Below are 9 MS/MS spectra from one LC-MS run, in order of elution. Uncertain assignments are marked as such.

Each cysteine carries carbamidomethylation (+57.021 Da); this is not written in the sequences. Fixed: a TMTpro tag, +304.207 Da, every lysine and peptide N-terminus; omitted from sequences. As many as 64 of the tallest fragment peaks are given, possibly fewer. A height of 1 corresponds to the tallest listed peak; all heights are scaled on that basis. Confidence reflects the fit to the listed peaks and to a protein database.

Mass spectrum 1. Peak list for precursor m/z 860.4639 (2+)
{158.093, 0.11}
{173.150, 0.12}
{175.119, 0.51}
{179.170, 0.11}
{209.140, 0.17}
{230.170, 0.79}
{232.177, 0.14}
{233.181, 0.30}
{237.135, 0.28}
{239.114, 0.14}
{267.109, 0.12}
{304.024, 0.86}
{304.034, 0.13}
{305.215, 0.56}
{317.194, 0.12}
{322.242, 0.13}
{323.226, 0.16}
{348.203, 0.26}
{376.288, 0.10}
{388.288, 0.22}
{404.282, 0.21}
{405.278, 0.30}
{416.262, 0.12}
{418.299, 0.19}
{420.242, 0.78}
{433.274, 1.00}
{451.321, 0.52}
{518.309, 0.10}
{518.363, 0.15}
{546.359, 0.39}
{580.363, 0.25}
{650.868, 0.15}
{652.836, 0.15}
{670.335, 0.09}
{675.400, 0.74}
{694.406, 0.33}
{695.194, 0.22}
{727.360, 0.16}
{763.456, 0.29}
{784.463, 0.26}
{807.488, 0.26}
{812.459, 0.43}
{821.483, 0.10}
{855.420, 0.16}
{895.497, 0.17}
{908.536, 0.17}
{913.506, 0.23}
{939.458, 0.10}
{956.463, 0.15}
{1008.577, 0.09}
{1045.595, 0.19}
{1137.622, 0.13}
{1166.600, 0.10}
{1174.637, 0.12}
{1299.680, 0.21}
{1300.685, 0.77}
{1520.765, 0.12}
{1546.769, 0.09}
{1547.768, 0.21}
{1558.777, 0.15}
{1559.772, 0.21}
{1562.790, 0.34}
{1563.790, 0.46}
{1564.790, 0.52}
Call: DYSGQTPLHVAAR at M+1 (0.99)
Fragment annotation:
* 158.09 = y1-NH3
* 175.12 = y1
* 305.22 = tag ion
* 317.19 = y3
* 416.26 = y4
* 420.24 = b1
* 670.34 = b3
* 727.36 = b4
* 763.46 = y7
* 855.42 = b5
* 956.46 = b6
* 1166.60 = b8
* 1299.68 = y12
* 1300.69 = y12 isotope

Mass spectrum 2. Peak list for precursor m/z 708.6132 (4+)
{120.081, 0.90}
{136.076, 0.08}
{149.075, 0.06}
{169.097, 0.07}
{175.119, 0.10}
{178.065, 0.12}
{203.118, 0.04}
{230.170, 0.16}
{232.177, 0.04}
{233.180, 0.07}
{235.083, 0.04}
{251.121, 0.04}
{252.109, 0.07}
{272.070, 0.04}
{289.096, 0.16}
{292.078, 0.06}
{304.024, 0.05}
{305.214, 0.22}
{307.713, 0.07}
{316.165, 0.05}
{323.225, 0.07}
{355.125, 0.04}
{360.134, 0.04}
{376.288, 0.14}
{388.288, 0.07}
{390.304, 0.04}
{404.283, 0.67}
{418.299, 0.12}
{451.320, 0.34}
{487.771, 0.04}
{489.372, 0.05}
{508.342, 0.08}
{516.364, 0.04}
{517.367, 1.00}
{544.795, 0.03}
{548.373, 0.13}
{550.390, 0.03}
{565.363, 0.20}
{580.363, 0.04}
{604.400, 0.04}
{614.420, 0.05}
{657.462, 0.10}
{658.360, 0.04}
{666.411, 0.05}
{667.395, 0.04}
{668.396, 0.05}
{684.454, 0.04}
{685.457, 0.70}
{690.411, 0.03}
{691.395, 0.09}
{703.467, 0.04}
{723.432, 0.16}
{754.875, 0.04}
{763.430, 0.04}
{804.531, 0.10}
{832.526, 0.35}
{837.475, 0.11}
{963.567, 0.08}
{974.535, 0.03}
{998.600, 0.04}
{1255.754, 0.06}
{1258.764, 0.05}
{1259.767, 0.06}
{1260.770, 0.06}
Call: VIPAFMCQAGDFTNHNGTGGK at M+1 (0.99)
Fragment annotation:
* 120.08 = immonium F
* 169.10 = int PA
* 252.11 = int NH
* 289.10 = int CQ
* 292.08 = int MC
* 305.21 = tag ion
* 316.17 = int PAF
* 360.13 = int CQA
* 376.29 = a1
* 404.28 = b1
* 451.32 = y1
* 487.77 = y7++
* 489.37 = a2
* 508.34 = y2
* 517.37 = b2
* 544.80 = y8++
* 565.36 = y3
* 614.42 = b3
* 657.46 = a4
* 666.41 = y4
* 685.46 = b4
* 723.43 = y5
* 754.88 = y12++
* 804.53 = a5
* 832.53 = b5
* 837.48 = y6
* 963.57 = b6
* 974.54 = y7

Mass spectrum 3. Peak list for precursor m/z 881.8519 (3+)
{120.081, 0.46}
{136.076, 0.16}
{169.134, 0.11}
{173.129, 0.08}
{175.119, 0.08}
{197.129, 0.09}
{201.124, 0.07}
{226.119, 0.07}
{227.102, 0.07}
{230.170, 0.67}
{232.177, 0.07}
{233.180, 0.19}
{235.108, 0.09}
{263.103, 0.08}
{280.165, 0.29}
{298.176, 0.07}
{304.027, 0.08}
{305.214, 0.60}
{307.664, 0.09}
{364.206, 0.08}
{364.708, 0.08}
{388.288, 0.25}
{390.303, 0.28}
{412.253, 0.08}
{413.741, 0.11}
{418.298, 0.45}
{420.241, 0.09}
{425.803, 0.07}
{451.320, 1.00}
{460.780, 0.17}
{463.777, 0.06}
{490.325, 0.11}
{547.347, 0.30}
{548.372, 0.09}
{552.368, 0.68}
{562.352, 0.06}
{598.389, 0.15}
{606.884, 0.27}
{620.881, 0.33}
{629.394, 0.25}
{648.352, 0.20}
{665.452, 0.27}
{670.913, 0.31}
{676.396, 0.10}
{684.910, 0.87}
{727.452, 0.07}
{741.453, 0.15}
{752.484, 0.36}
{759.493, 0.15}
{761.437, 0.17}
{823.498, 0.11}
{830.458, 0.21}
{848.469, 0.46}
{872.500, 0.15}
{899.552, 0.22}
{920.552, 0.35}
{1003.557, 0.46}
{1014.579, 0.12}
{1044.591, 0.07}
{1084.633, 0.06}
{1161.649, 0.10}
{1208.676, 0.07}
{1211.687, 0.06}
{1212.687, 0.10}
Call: IKENFQIFDFSLTK at M+1 (0.99)
Fragment annotation:
* 120.08 = immonium F
* 173.13 = int SL-CO
* 201.12 = int SL
* 235.11 = int FS
* 263.10 = int FD
* 305.21 = tag ion
* 390.30 = a1
* 418.30 = b1
* 425.80 = b2++
* 451.32 = y1
* 490.33 = b3++
* 547.35 = b4++
* 552.37 = y2
* 562.35 = int KE
* 620.88 = b5++
* 665.45 = y3
* 676.40 = b6-NH3++
* 684.91 = b6++
* 741.45 = b7++
* 752.48 = y4
* 872.50 = b9++
* 899.55 = y5
* 1014.58 = y6
* 1161.65 = y7

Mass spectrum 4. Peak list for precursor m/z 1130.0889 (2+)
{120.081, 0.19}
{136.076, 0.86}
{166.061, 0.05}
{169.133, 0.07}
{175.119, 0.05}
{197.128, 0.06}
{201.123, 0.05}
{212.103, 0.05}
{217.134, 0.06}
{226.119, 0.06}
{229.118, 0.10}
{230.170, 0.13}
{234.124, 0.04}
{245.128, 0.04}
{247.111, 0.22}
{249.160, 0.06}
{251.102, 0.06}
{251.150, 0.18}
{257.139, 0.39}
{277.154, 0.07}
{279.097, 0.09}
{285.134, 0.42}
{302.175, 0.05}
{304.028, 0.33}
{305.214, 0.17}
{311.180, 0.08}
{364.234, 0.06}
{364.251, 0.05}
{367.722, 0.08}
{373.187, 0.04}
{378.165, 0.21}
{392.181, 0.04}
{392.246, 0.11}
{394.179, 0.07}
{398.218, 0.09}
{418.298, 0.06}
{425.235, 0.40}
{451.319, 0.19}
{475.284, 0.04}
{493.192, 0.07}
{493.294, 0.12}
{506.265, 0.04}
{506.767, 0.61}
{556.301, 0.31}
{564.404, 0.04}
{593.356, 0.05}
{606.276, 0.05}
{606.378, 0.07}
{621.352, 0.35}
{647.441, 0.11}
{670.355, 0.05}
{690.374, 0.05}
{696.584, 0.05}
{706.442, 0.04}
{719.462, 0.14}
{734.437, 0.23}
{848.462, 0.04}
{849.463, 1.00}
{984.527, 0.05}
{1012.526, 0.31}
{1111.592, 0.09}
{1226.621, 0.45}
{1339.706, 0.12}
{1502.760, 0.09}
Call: STQLDYVDLYIIHFPM (0.99)
Fragment annotation:
* 120.08 = immonium F
* 136.08 = immonium Y
* 201.12 = int LD-CO
* 217.13 = int FP-CO
* 229.12 = int LD
* 245.13 = int FP
* 247.11 = y2
* 249.16 = int LY-CO
* 251.10 = int DY-CO
* 251.15 = int IH
* 257.14 = int HF-CO
* 277.15 = int LY
* 279.10 = int DY
* 285.13 = int HF
* 305.21 = tag ion
* 364.23 = int IIH
* 364.25 = a1
* 378.17 = int DYV
* 392.18 = int LDY
* 392.25 = b1
* 394.18 = y3
* 398.22 = int IHF
* 475.28 = b2-H2O
* 493.19 = int DYVD
* 493.29 = b2
* 593.36 = a3
* 621.35 = b3
* 706.44 = a4
* 734.44 = b4
* 849.46 = b5
* 984.53 = a6
* 1012.53 = b6
* 1111.59 = b7
* 1226.62 = b8
* 1339.71 = b9
* 1502.76 = b10

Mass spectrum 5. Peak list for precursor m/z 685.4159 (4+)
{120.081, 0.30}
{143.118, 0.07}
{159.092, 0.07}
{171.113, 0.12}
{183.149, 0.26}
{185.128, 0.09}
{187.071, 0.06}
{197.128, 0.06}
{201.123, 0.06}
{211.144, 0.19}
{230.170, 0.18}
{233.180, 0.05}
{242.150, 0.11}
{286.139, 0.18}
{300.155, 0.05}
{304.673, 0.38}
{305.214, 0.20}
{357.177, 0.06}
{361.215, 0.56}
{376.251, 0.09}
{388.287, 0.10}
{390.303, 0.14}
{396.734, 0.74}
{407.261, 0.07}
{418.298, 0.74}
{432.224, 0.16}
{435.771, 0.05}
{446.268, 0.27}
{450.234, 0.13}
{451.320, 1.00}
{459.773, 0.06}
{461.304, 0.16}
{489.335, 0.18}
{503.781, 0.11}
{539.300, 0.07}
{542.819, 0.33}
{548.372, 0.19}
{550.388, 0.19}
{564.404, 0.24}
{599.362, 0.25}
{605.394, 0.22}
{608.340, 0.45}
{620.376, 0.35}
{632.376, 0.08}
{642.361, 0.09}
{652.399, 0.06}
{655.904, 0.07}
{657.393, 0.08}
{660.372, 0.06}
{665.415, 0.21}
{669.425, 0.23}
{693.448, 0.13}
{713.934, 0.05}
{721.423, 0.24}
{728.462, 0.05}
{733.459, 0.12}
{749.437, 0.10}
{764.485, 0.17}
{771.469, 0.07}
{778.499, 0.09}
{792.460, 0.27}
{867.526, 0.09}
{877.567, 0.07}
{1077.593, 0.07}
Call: LPPGPTPLPIIGN[+0.9840]FLQIDVK (0.70) / LPPGPTPLPIIGNFLQ[+0.9840]IDVK (0.10) / LPPGPTPLPIIGNFLQIDVK at M+1 (0.05)
The 1 Da shift has two readings: isotope or deamidation.
Fragment annotation (top candidate):
* 120.08 = immonium F
* 286.14 = int IGN[+0.9840]
* 305.21 = tag ion
* 357.18 = int QID
* 390.30 = a1
* 418.30 = b1
* 450.23 = int PPGPT
* 451.32 = y1
* 550.39 = y2
* 665.42 = y3
* 669.43 = b4
* 778.50 = y4
* 867.53 = b6

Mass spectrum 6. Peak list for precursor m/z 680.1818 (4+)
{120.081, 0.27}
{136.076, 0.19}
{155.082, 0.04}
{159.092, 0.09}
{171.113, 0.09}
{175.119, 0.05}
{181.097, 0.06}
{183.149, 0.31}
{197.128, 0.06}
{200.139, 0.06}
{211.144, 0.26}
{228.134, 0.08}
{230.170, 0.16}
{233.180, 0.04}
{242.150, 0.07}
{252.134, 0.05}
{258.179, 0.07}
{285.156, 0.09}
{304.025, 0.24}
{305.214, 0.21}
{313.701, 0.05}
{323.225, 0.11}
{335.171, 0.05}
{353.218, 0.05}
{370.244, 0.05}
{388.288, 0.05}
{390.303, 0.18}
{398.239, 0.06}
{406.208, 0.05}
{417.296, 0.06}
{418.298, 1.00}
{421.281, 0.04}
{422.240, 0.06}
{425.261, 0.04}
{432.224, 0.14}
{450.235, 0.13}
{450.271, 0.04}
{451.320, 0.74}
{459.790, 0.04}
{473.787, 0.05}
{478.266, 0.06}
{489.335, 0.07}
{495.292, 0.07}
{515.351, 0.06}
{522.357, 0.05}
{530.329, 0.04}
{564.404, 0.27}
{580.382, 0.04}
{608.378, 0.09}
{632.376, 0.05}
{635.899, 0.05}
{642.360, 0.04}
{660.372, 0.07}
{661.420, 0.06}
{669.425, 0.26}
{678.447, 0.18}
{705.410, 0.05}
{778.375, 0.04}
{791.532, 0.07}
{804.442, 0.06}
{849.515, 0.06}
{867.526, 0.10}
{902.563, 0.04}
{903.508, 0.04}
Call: LPPGPTPLPIIGNLLQLNLK at M+1 (0.90)
Fragment annotation:
* 155.08 = int PG
* 171.11 = int IG
* 183.15 = int PL-CO
* 200.14 = int NL-CO
* 211.14 = int PL
* 228.13 = int NL
* 242.15 = int LQ
* 252.13 = int PPG
* 285.16 = int IGN
* 305.21 = tag ion
* 390.30 = a1
* 398.24 = int IIGN
* 418.30 = b1
* 421.28 = int PLPI
* 450.24 = int PPGPT
* 451.32 = y1
* 495.29 = int PIIGN
* 515.35 = b2
* 564.40 = y2
* 608.38 = int PIIGNL
* 661.42 = y3-NH3
* 669.43 = b4
* 678.45 = y3
* 791.53 = y4
* 849.52 = b6-H2O
* 867.53 = b6
* 902.56 = y5-NH3

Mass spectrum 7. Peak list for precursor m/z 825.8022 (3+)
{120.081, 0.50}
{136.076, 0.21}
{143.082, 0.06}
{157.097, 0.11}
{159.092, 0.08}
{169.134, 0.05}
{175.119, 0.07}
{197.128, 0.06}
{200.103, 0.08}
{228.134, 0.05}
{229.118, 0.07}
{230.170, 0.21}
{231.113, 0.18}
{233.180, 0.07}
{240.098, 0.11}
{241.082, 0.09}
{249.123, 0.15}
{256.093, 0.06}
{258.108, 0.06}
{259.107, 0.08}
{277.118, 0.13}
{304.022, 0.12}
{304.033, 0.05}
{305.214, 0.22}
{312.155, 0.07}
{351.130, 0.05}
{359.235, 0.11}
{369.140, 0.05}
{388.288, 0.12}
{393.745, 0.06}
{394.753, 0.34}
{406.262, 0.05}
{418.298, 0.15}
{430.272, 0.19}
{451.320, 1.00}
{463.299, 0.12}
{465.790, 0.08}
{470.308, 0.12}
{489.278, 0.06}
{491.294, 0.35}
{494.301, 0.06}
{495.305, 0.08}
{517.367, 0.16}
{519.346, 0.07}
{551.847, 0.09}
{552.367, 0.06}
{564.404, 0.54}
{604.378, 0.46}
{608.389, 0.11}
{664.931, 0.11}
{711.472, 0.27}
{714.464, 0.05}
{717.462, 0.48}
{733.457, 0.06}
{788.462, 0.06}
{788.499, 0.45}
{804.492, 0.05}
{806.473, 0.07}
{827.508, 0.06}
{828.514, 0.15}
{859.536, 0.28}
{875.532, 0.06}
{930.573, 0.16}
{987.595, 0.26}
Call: no confident match

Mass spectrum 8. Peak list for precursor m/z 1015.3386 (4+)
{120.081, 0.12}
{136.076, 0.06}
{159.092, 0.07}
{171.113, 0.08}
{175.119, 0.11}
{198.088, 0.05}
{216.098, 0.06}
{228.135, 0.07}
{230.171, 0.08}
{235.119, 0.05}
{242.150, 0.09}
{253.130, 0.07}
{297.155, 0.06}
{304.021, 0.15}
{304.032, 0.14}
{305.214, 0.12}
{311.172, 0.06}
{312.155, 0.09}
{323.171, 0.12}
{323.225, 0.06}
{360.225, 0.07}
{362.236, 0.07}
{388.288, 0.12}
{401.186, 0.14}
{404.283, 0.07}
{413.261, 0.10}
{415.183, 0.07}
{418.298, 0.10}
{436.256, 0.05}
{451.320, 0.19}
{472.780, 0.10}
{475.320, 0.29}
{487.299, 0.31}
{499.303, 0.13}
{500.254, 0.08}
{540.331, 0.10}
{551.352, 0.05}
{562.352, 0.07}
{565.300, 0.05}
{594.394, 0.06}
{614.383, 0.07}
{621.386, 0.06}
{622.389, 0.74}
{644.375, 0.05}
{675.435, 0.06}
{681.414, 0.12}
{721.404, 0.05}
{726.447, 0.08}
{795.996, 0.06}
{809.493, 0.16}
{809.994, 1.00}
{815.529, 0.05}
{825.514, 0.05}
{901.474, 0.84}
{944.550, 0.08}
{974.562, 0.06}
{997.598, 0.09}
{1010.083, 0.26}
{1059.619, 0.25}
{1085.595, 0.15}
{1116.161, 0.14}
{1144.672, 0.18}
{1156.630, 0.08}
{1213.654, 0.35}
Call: GIFPPQLEKPTM[+15.9949]AVIGLVQSLGAAIPTTDLQAR at M+1 (0.90)
Fragment annotation:
* 120.08 = immonium F
* 171.11 = int AV
* 175.12 = y1
* 198.09 = int QS-H2O
* 216.10 = int QS
* 228.14 = int VQ
* 242.15 = int QL
* 305.21 = tag ion
* 323.17 = int PPQ
* 362.24 = b1
* 415.18 = int PTTD
* 436.26 = int PPQL
* 475.32 = b2
* 487.30 = y4
* 562.35 = int EK
* 565.30 = int PPQLE
* 594.39 = a3
* 622.39 = b3
* 675.44 = int LEK
* 809.99 = b9++
* 901.47 = y8
* 944.55 = b6
* 997.60 = int PPQLEK
* 1085.60 = y10
* 1156.63 = y11
* 1213.65 = y12

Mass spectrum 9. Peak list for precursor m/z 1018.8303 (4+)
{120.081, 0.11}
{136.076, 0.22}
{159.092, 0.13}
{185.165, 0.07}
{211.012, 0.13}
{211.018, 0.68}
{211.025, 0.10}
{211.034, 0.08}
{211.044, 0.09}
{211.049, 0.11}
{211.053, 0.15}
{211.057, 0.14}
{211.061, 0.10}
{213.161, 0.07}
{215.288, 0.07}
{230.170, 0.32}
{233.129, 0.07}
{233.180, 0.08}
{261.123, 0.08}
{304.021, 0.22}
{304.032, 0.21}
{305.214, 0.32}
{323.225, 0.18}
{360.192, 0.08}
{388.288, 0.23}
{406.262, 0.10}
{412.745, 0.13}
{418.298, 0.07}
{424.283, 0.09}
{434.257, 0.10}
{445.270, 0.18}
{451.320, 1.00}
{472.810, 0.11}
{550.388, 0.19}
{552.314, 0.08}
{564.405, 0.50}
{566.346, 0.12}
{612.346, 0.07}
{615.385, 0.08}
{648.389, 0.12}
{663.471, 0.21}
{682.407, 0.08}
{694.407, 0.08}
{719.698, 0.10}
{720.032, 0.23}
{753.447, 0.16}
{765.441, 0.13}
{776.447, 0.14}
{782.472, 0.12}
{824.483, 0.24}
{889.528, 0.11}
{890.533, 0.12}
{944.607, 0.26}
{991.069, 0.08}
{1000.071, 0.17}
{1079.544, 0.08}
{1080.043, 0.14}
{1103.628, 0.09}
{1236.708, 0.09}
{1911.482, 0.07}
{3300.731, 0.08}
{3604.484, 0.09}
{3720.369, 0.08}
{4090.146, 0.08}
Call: TYLAALETLDNGKPYVISYLVDLDMVLK at M+2 (0.90)
Fragment annotation:
* 136.08 = immonium Y
* 305.21 = tag ion
* 360.19 = int PYV
* 406.26 = b1
* 451.32 = y1
* 564.41 = y2
* 663.47 = y3
* 682.41 = b3
* 753.45 = b4
* 824.48 = b5
* 991.07 = b13-H2O++
* 1000.07 = b13++
* 1236.71 = y8

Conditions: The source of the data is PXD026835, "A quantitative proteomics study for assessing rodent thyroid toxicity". The sample derives from Rattus norvegicus. Male Wistar rats were fed the direct thyroid toxicant propylthiouracil or the indirect toxicant phenytoin at two doses for 2 or 4 weeks, or 4 weeks plus 2 weeks recovery, with vehicle-diet controls, to study thyroid toxicity by multi-omics. Liver and thyroid proteomes were measured in TMTpro 16-plex mixes, each combining treatment groups, controls and a pooled reference. The runs here are the two fractions of one liver TMT mix. Recorded for this sample: strain: Wistar (RjHan:WI), male; material: liver; fraction: 1. Cleavage enzyme: trypsin. Spectra were recorded on Q Exactive HF using HCD fragmentation.